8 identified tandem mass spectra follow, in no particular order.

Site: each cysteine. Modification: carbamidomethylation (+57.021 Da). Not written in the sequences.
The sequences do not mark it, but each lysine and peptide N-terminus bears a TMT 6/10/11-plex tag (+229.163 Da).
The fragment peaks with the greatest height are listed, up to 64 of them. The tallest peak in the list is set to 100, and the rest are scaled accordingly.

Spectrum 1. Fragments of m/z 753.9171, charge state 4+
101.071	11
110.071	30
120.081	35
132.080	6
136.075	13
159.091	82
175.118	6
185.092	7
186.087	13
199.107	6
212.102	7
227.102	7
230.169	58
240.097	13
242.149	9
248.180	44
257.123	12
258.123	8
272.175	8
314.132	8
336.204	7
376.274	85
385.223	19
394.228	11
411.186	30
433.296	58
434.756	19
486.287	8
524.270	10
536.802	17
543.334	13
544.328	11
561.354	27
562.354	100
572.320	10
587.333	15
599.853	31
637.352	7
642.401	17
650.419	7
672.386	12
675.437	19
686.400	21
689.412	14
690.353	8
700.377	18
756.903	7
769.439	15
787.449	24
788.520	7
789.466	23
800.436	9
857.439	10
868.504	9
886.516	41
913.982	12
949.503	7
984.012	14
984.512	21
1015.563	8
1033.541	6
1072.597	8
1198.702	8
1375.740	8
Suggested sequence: AGQTVTVWAANAGVTASPPTDLIWK, 0.90
Fragment matches:
376.27: y1 +K
562.35: y2 +W
675.44: y3 +I
788.52: y4 +L
1198.70: y8
599.85: y8++
486.29: b3 +AGQ
587.33: b4 +T
686.40: b5 +V
787.45: b6 +T
886.52: b7 +V
1072.60: b8 +W
769.44: b6-H2O
868.50: b7-H2O
257.12: int. AAN
314.13: int. PTD
411.19: int. PPTD
524.27: int. PPTDL
637.35: int. PPTDLI
101.07: imm(Q)
159.09: imm(W)
230.17: intact tag

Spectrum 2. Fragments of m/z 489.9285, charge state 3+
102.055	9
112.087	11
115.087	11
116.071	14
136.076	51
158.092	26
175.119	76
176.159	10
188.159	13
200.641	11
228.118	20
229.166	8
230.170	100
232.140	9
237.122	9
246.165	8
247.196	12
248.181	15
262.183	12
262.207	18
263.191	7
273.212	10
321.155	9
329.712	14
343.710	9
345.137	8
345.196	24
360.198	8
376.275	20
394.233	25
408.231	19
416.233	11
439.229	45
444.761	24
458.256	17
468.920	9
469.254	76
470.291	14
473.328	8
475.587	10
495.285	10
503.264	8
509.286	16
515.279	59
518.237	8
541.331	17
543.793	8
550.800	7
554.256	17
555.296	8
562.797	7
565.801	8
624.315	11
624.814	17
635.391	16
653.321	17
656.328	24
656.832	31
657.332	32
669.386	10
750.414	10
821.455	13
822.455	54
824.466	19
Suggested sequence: RTAQEVDTYR, 0.99
Fragment matches:
175.12: y1 +R
439.23: y3 +TY
554.26: y4 +D
653.32: y5 +V
343.71: b4++
408.23: b5++ +E
515.28: b7++ +VD
565.80: b8++ +T
158.09: y1-NH3
321.16: y2-NH3
470.29: b2-NH3
541.33: b3-NH3
669.39: b4-NH3
102.06: imm(E)
112.09: imm(R-NH3)
136.08: imm(Y)
230.17: intact tag

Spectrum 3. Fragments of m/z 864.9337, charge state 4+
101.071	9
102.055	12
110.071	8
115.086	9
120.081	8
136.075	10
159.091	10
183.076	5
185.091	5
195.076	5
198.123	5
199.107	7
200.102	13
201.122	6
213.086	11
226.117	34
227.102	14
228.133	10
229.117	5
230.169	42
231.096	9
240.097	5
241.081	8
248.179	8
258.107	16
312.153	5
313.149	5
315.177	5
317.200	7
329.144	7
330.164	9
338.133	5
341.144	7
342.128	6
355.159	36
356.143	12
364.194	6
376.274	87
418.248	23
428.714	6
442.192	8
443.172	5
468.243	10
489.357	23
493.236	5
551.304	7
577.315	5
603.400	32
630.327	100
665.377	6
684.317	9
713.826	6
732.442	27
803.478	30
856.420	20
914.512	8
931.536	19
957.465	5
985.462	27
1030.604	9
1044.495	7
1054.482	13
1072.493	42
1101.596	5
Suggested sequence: STPDPEESPQELTDLAQETEVQAENIK, 0.99
Fragment matches:
376.27: y1 +K
489.36: y2 +I
603.40: y3 +N
732.44: y4 +E
803.48: y5 +A
931.54: y6 +Q
1030.60: y7 +V
317.20: b1 +S
418.25: b2 +T
630.33: b4 +PD
856.42: b6 +PE
985.46: b7 +E
1072.49: b8 +S
914.51: y6-NH3
1054.48: b8-H2O
957.47: a7
1044.50: a8
185.09: int. SP
198.12: int. PQ-CO
199.11: int. TP
200.10: int. AQ
201.12: int. DL-CO
213.09: int. PD
226.12: int. PQ
227.10: int. PE
228.13: int. VQ
229.12: int. DL
231.10: int. ET
240.10: int. QE-H2O
258.11: int. QE
312.15: int. LTD-H2O
313.15: int. SPQ
329.14: int. AQE
330.16: int. LTD
338.13: int. PEE-H2O
342.13: int. DPE
355.16: int. PQE
356.14: int. PEE
442.19: int. ESPQ
443.17: int. PEES
468.24: int. PQEL
684.32: int. PQELTD
101.07: imm(Q)
102.06: imm(E)
230.17: intact tag

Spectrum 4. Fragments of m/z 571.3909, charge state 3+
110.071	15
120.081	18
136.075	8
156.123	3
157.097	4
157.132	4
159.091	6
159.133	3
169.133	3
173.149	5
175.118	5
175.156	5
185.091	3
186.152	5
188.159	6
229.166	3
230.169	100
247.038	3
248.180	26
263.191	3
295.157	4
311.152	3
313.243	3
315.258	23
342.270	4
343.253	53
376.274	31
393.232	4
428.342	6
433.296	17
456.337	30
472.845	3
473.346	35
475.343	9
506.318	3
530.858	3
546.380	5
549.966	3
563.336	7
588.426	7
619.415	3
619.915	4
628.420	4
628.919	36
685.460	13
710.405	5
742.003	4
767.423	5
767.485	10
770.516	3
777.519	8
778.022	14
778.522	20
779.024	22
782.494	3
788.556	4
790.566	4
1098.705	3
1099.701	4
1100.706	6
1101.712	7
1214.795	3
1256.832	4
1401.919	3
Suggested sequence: IIPVDKLVK, 0.99
Fragment matches:
376.27: y1 +K
475.34: y2 +V
588.43: y3 +L
473.35: y4++ +K
530.86: y5++ +D
1256.83: y7 +PV
628.92: y7++
685.46: y8++ +I
343.25: b1 +I
456.34: b2 +I
767.49: b5 +PVD
619.42: b7++ +KL
619.92: y7-H2O++
315.26: a1
428.34: a2
782.49: int. PVDKL
230.17: intact tag

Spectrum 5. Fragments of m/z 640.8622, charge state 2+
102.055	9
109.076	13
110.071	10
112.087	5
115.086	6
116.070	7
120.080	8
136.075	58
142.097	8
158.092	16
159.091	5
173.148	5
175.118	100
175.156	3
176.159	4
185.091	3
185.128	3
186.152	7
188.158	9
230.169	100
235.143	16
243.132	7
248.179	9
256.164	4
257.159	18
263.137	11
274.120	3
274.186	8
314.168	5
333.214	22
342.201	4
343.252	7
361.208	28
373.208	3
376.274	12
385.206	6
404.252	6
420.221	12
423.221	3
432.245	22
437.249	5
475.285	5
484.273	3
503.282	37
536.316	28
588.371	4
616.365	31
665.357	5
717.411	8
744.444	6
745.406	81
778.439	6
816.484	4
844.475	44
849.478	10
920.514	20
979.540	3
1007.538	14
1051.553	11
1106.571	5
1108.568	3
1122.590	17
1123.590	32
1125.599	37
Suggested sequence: MAALEVYVR, 0.99
Fragment matches:
175.12: y1 +R
274.19: y2 +V
437.25: y3 +Y
536.32: y4 +V
665.36: y5 +E
778.44: y6 +L
849.48: y7 +A
920.51: y8 +A
361.21: b1 +M
432.25: b2 +A
503.28: b3 +A
616.37: b4 +L
745.41: b5 +E
844.48: b6 +V
1007.54: b7 +Y
158.09: y1-NH3
257.16: y2-NH3
420.22: y3-NH3
333.21: a1
404.25: a2
475.29: a3
588.37: a4
717.41: a5
816.48: a6
979.54: a7
185.13: int. AL
235.14: int. VY-CO
243.13: int. LE
256.16: int. AAL
263.14: int. VY
314.17: int. ALE
342.20: int. LEV
385.21: int. AALE
102.06: imm(E)
112.09: imm(R-NH3)
136.08: imm(Y)
230.17: intact tag

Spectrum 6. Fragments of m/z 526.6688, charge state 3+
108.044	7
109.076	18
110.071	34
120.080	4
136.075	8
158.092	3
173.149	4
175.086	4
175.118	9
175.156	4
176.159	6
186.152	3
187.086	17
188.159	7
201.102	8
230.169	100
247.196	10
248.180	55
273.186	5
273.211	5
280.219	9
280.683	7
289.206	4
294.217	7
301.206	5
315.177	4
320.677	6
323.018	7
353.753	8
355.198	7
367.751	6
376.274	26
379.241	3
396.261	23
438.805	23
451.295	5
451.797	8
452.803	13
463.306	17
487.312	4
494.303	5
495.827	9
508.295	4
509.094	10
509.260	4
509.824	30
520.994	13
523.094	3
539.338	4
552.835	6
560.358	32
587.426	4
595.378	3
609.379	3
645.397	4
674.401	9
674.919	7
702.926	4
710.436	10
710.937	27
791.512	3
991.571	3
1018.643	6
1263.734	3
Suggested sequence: KFGLNPSK, 0.99
Fragment matches:
376.27: y1 +K
463.31: y2 +S
560.36: y3 +P
280.68: y3++
674.40: y4 +N
991.57: y7 +FGL
587.43: b1 +K
294.22: b1++
367.75: b2++ +F
791.51: b3 +G
396.26: b3++
452.80: b4++ +L
1018.64: b5 +N
509.82: b5++
520.99: p-NH3+++
120.08: imm(F)
230.17: intact tag

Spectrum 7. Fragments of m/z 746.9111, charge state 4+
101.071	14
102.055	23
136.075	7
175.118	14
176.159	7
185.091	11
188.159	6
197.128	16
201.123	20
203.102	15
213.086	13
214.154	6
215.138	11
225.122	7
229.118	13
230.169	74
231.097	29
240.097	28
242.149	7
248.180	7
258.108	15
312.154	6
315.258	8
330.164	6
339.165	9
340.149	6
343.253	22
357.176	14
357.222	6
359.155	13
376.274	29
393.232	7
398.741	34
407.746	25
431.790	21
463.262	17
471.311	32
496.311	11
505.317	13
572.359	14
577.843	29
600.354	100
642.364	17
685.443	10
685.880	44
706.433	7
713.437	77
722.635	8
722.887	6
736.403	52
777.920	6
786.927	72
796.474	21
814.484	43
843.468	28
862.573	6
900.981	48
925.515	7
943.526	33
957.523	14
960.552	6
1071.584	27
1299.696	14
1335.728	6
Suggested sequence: IQEITEQLDITTSEYEKEK, 0.99
Fragment matches:
376.27: y1 +K
505.32: y2 +E
862.57: y3 +K
431.79: y3++
496.31: y4++ +E
577.84: y5++ +Y
642.36: y6++ +E
685.88: y7++ +S
736.40: y8++ +T
786.93: y9++ +T
843.47: y10++ +I
900.98: y11++ +D
957.52: y12++ +L
343.25: b1 +I
471.31: b2 +Q
600.35: b3 +E
713.44: b4 +I
814.48: b5 +T
943.53: b6 +E
1071.58: b7 +Q
1299.70: b9 +LD
777.92: y9-H2O++
796.47: b5-H2O
925.52: b6-H2O
315.26: a1
572.36: a3
685.44: a4
185.09: int. TT-H2O
197.13: int. IT-H2O
201.12: int. LD-CO
203.10: int. TT
213.09: int. TE-H2O
214.15: int. QL-CO
215.14: int. IT
229.12: int. LD
231.10: int. TE
240.10: int. QE-H2O
242.15: int. QL
258.11: int. QE
312.15: int. DIT-H2O
330.16: int. DIT
357.18: int. QLD
359.16: int. TEQ
101.07: imm(Q)
102.06: imm(E)
136.08: imm(Y)
230.17: intact tag

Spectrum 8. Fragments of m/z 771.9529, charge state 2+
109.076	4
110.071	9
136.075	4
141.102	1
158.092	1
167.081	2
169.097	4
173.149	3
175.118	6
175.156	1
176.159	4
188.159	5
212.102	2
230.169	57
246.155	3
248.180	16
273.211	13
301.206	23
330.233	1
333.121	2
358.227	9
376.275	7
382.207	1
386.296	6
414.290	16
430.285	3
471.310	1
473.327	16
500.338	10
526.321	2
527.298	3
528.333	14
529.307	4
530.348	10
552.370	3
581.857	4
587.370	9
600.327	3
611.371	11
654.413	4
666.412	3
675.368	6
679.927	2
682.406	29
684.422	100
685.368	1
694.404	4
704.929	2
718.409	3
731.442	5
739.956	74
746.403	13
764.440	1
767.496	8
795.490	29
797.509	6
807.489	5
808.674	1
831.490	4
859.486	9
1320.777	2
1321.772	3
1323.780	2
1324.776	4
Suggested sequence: ALNM[+15.9949]AIPGGPK, 0.99
Fragment matches:
376.28: y1 +K
473.33: y2 +P
530.35: y3 +G
587.37: y4 +G
684.42: y5 +P
797.51: y6 +I
301.21: b1 +A
414.29: b2 +L
528.33: b3 +N
675.37: b4 +M[+15.9949]
746.40: b5 +A
859.49: b6 +I
611.37: b4-CH4SO
682.41: b5-CH4SO
795.49: b6-CH4SO
273.21: a1
386.30: a2
500.34: a3
718.41: a5
831.49: a6
739.96: p-CH4SO++
212.10: int. PGG
333.12: int. NM[+15.9949]A
230.17: intact tag

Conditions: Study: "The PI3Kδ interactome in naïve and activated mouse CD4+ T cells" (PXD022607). Organism: Mus musculus. Sample conditions: material: CD4+ T cell blasts; extract: streptavidin affinity purification; mixed: p110δ-AviTag vs control pull-down, unstimulated vs TCR-stimulated. Digestion was done with trypsin. Fragmentation: HCD; instrument: Q Exactive Plus.